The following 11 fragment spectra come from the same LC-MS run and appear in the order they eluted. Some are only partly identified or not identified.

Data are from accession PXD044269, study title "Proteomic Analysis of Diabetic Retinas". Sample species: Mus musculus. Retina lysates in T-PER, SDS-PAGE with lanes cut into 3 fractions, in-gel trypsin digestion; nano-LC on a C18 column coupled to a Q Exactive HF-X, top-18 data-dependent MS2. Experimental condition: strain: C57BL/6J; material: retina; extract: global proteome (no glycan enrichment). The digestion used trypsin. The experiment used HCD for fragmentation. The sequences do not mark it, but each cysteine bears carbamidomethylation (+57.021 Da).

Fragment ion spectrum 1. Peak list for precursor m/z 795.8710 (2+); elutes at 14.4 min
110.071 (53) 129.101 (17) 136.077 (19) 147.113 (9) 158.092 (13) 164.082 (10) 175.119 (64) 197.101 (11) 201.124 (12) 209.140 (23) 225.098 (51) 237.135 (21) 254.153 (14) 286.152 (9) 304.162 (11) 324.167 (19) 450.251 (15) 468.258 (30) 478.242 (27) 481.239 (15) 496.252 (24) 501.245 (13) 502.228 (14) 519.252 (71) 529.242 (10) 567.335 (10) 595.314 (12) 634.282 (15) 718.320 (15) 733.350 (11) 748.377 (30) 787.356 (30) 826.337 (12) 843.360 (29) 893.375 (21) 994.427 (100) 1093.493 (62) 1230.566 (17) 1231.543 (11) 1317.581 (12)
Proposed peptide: RNEEAQDLSGGMQR, probability 0.60
Labelled peaks: y1-17 at 158.092; y1 at 175.119; y2-17 at 286.152; a4 at 501.245; b4 at 529.242; y7 at 748.377; precursor-17(2+) at 787.356; b7-17 at 826.337; b7 at 843.360

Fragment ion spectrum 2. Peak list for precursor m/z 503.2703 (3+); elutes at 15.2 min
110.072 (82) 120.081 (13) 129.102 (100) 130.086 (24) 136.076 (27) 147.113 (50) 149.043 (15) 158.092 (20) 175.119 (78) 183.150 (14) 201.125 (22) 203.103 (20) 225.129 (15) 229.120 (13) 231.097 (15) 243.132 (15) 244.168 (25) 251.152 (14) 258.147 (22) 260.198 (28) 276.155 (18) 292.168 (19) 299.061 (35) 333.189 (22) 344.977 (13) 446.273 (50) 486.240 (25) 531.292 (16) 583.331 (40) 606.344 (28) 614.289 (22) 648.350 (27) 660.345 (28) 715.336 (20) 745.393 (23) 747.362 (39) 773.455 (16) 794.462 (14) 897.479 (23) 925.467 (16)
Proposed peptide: AREEQTPLHIASR, probability 0.99
Modified residues: none; Molecular formula: C63H106N22O21; Matched intensity: 36%; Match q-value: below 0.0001
Labelled peaks: H immonium at 110.072; y1-17 at 158.092; y1 at 175.119; y5(2+) at 292.168; y3 at 333.189; y4 at 446.273; y5 at 583.331; b5 at 614.289; b6 at 715.336; a8 at 897.479; b8 at 925.467

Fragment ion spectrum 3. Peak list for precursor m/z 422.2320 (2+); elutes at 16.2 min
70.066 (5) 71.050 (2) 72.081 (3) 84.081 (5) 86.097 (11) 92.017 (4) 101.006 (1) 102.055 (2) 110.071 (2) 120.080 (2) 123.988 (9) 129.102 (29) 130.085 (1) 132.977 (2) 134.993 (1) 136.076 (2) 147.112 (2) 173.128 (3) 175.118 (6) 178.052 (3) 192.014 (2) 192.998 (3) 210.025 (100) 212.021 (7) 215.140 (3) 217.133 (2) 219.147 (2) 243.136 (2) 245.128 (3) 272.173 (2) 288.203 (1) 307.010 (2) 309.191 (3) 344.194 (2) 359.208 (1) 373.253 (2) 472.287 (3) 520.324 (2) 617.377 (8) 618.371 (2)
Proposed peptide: LEEPSLR, probability 0.90
Modified residues: none; Molecular formula: C36H62N10O13; Matched intensity: 13%; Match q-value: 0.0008
Labelled peaks: P immonium at 70.066; L/I immonium at 86.097; E immonium at 102.055; y1 at 175.118; a2 at 215.140; b2 at 243.136; y2 at 288.203; y4 at 472.287

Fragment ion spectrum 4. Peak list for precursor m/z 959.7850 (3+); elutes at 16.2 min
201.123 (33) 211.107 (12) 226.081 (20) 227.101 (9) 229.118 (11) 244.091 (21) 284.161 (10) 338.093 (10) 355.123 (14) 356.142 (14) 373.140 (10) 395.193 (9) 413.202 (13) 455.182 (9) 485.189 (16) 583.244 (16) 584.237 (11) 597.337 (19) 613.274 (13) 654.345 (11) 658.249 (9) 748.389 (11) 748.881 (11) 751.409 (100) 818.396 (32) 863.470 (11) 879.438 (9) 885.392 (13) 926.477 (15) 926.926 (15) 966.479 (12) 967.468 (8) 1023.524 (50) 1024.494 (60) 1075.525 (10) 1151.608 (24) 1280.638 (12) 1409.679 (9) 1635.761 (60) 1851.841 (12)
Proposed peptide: EVENEQTPVSEPEEEKGSQPGPPVER, probability 0.90
Modified residues: none; Molecular formula: C120H189N33O49; Matched intensity: 76%; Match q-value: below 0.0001
Labelled peaks: a2 at 201.123; b2-18 at 211.107; int(EN-18) at 226.081; int(EP) at 227.101; b2 at 229.118; int(EN) at 244.091; int(EPE) at 356.142; int(PVSE) at 413.202; b4-17 at 455.182; b5-18 at 583.244; y5 at 597.337; int(PEEEK) at 613.274; y6 at 654.345; y7 at 751.409; y15(2+) at 818.396; y9 at 966.479; y18-17(2+) at 967.468; y10 at 1023.524; y19(2+) at 1024.494; y11 at 1151.608; y12 at 1280.638; y13 at 1409.679; y15 at 1635.761; y17 at 1851.841

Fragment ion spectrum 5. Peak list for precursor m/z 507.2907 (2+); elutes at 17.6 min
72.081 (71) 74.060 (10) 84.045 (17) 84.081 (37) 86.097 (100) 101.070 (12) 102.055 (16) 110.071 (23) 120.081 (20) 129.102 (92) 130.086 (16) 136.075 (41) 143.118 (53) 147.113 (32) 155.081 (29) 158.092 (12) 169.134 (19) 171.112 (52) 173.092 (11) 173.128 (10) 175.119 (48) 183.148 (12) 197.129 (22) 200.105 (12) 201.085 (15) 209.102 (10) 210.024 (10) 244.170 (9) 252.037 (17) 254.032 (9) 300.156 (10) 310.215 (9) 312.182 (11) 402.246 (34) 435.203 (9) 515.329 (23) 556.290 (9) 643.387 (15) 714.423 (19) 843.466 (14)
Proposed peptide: VAEAQLGGLR, probability 0.99
Modified residues: none; Molecular formula: C43H76N14O14; Matched intensity: 54%; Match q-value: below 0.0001
Labelled peaks: V immonium at 72.081; E-18 immonium at 84.045; L/I immonium at 86.097; Q immonium at 101.070; E immonium at 102.055; a2 at 143.118; y1-17 at 158.092; b2 at 171.112; int(AE-28) at 173.092; y1 at 175.119; int(AQ) at 200.105; int(AE) at 201.085; b3 at 300.156; y4 at 402.246; y5 at 515.329; y6 at 643.387; y7 at 714.423; y8 at 843.466

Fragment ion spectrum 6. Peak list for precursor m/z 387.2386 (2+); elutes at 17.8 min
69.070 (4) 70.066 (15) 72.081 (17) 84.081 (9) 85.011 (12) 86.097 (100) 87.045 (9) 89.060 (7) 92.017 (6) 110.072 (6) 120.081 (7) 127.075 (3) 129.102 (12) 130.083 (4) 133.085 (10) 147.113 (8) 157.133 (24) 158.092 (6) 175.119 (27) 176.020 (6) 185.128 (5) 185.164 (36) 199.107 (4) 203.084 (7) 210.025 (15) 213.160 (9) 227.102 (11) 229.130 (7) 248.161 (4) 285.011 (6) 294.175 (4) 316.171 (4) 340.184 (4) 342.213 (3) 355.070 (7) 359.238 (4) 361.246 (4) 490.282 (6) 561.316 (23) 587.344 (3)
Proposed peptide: IVAMIAR, probability 0.95
Modified residues: none; Molecular formula: C34H64N10O8S; Matched intensity: 61%; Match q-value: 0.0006
Labelled peaks: V immonium at 72.081; L/I immonium at 86.097; int(IA-28) at 157.133; y1-17 at 158.092; y1 at 175.119; int(IA) at 185.128; a2 at 185.164; int(AM) at 203.084; b2 at 213.160; y2-17 at 229.130; int(AMI) at 316.171; y3-17 at 342.213; y3 at 359.238; y4 at 490.282; y5 at 561.316

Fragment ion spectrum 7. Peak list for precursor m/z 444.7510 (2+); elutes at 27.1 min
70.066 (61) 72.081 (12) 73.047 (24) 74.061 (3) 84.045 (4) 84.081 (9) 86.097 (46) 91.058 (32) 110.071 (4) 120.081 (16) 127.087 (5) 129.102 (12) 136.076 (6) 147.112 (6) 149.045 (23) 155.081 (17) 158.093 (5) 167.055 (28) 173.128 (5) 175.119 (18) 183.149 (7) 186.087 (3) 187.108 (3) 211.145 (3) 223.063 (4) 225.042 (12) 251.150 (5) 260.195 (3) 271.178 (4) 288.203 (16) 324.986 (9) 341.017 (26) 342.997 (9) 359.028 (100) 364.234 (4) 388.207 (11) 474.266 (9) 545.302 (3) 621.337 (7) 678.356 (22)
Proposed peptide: LPGFGEIR, probability 0.99
Modified residues: none; Molecular formula: C41H65N11O11; Matched intensity: 38%; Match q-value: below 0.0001
Labelled peaks: P immonium at 70.066; E-18 immonium at 84.045; L/I immonium at 86.097; F immonium at 120.081; y1-17 at 158.093; y1 at 175.119; a2 at 183.149; b2 at 211.145; y2-17 at 271.178; y2 at 288.203; y7(2+) at 388.207; y4 at 474.266; y5 at 621.337; y6 at 678.356

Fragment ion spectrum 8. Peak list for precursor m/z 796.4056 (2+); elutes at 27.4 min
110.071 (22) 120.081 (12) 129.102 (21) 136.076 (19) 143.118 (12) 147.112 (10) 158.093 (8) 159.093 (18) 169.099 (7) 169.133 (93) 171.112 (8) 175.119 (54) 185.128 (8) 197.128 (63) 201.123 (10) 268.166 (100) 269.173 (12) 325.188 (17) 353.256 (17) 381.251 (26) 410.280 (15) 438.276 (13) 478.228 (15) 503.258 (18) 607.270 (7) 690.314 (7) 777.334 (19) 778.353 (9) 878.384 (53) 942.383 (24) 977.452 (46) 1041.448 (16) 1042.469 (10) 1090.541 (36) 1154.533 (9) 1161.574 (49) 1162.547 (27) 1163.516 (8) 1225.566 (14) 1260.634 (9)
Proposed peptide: GLPVALVTSM[Oxidation]ETSDR, probability 0.99
Modified residues: oxidation on M10; Molecular formula: C66H114N18O25S; Matched intensity: 54%; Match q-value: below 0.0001
Labelled peaks: a2 at 143.118; y1-17 at 158.093; b2 at 171.112; y1 at 175.119; b3 at 268.166; int(LPVA) at 381.251; b5 at 438.276; y4 at 478.228; y5 at 607.270; y7-64 at 777.334; y8-64 at 878.384; y8 at 942.383; y9-64 at 977.452; y9 at 1041.448; y10-64 at 1090.541; y10 at 1154.533; y11-64 at 1161.574; y11 at 1225.566

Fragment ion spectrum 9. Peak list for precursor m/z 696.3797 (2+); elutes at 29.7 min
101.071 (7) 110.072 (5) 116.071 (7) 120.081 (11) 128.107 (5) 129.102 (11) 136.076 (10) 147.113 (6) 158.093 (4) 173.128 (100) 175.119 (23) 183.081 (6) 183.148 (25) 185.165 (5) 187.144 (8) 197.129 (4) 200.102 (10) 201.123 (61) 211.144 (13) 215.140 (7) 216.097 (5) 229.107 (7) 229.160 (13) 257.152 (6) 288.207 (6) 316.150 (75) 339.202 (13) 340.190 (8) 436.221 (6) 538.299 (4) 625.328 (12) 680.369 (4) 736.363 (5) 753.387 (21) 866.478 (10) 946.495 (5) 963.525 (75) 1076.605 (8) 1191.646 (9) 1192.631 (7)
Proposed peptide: SIDLPIQSSLYR, probability 0.99
Modified residues: none; Molecular formula: C62H102N16O20; Matched intensity: 78%; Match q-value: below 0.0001
Labelled peaks: Q immonium at 101.071; Y immonium at 136.076; y1-17 at 158.093; a2 at 173.128; y1 at 175.119; int(LP-28) at 183.148; b2 at 201.123; int(LP) at 211.144; int(QS) at 216.097; b3 at 316.150; int(PIQ) at 339.202; y4 at 538.299; y5 at 625.328; y6-17 at 736.363; y6 at 753.387; y7 at 866.478; y8-17 at 946.495; y8 at 963.525; y9 at 1076.605; y10 at 1191.646

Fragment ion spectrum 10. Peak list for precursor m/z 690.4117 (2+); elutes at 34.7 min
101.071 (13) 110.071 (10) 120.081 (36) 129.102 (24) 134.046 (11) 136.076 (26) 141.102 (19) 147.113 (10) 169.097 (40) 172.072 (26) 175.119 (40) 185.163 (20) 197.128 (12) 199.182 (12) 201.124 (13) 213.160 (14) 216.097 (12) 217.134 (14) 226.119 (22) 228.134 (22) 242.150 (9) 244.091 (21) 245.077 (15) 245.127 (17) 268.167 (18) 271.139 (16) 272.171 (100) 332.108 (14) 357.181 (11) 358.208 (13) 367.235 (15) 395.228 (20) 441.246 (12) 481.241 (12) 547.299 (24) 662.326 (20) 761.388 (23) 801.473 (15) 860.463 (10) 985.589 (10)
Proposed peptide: [Gln->pyro-Glu]-QALVAIFTHLRK, probability 0.90
Modified residues: cyclisation to pyroglutamate on the N-terminus; Molecular formula: C65H106N18O15; Matched intensity: 22%; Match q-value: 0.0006
Labelled peaks: Q immonium at 101.071; H immonium at 110.071; F immonium at 120.081; y1-18 at 129.102; y1 at 147.113; a3 at 268.167; a4 at 367.235; b4 at 395.228; y6 at 801.473; y8 at 985.589

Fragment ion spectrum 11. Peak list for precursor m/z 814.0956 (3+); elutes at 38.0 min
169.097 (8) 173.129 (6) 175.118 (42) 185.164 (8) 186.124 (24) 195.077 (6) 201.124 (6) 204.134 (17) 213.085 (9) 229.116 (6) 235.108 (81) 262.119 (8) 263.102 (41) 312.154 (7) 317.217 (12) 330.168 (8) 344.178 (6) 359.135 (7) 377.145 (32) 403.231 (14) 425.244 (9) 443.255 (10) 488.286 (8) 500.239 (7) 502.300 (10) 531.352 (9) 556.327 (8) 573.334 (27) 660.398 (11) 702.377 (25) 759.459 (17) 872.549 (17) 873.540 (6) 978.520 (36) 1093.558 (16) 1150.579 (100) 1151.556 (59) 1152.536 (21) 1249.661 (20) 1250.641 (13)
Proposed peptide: ISTESIQTYEETSVIVETLIGK, probability 0.90
Modified residues: none; Molecular formula: C107H178N24O40; Matched intensity: 19%; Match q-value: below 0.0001
Labelled peaks: a2 at 173.129; y2-18 at 186.124; b2 at 201.124; y2 at 204.134; y3 at 317.217; b5-18 at 500.239; y5 at 531.352; y6 at 660.398; y7 at 759.459; y8 at 872.549; b10 at 1152.536
Likely also present: DFNVGDYIEAVLDR, 2+, precursor 813.39. Ions: y1 at 175.118; b2 at 263.102; b3 at 377.145; y3 at 403.231; y4 at 502.300; y5 at 573.334; y6 at 702.377; y8 at 978.520; y9 at 1093.558; y10 at 1150.579